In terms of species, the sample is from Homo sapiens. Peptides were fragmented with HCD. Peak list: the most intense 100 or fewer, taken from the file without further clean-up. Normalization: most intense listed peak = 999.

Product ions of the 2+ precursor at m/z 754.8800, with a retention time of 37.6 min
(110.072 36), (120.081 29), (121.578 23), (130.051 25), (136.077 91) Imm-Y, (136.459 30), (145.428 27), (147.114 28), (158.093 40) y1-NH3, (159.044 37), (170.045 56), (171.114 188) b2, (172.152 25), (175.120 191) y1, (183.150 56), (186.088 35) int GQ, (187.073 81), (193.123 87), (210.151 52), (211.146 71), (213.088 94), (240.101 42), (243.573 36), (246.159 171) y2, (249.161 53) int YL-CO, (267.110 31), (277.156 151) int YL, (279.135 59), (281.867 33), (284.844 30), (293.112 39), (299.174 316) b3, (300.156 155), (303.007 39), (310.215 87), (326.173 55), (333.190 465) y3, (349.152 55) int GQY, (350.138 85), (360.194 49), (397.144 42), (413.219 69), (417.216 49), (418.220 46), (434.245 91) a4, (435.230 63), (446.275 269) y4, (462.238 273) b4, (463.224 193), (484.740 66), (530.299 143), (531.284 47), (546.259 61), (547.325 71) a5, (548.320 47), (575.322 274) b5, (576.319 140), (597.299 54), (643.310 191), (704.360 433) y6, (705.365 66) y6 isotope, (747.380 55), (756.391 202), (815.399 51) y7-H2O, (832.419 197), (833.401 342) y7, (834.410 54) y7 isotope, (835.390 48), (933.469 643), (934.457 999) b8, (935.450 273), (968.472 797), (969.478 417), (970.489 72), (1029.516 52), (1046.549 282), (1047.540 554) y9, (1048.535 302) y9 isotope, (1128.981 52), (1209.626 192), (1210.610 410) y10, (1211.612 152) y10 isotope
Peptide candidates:
- IGQYLTQ(deam)EELSAR (70%)
- IGQ(deam)YLTQEELSAR (15%)
These differ only in where the modification sits.
Protein match: Coiled-coil domain-containing protein 97 (CCDC97, Q96F63) | Position in protein: 189-201 | Protein's organism: Homo sapiens | Precursor neutral mass: 1507.745 Da